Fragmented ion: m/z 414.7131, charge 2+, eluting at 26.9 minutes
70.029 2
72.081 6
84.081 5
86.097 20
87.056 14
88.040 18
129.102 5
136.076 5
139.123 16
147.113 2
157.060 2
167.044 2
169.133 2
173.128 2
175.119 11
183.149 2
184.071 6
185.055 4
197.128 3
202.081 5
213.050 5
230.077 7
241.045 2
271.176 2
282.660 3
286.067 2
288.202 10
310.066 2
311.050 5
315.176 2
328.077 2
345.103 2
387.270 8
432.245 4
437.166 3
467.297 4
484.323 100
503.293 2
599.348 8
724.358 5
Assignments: 175.119 y1, 288.202 y2, 387.270 y3, 484.323 y4, 599.348 y5, 230.077 b2, 345.103 b3, 271.176 y2-NH3, 467.297 y4-NH3, 213.050 b2-NH3, 328.077 b3-NH3, 87.056 a1, 202.081 a2, 169.133 PV-CO internal, 197.128 PV internal, 72.081 immonium V, 86.097 immonium L/I, 88.040 immonium D
Peptide matches:
#1 NDDPVLR (prob. 99%)
Intensity explained: 73%; Backbone bonds with an ion: 5 of 6; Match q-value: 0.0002; Measured neutral mass: 827.412 Da; Residues whose order the peaks leave open: N1-D2

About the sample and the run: Taxonomy: Schistosoma mansoni. Proteins were digested with trypsin. MS instrument: Q Exactive HF.